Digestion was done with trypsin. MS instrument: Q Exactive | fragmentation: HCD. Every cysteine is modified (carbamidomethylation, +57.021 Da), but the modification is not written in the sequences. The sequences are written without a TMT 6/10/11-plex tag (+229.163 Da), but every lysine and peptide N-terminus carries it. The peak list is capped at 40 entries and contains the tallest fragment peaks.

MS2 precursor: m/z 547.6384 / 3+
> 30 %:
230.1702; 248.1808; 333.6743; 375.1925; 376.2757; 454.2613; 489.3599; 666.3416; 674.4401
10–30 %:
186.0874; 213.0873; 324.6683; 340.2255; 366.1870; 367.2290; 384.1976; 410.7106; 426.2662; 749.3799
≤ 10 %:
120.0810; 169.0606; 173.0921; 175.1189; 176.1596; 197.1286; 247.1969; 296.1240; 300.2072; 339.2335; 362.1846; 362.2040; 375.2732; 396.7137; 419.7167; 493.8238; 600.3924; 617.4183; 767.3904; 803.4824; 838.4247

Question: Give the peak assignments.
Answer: 376.2757 y1; 375.1925 b5-H2O++; 230.1702 intact tag; 489.3599 y2; 454.2613 b2; 333.6743 b4++; 666.3416 b4; 674.4401 y4; 367.2290 b1; 384.1976 b5++; 410.7106 b6-H2O++; 324.6683 b4-H2O++; 213.0873 internal PD; 749.3799 b5-H2O; 186.0874 internal GQ; 426.2662 a2; 767.3904 b5; 803.4824 y5; 838.4247 b6; 617.4183 y3; 600.3924 y3-NH3; 419.7167 b6++; 339.2335 a1; 173.0921 internal TA

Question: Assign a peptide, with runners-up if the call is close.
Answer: HSPDTAEGQLK - confident, 99%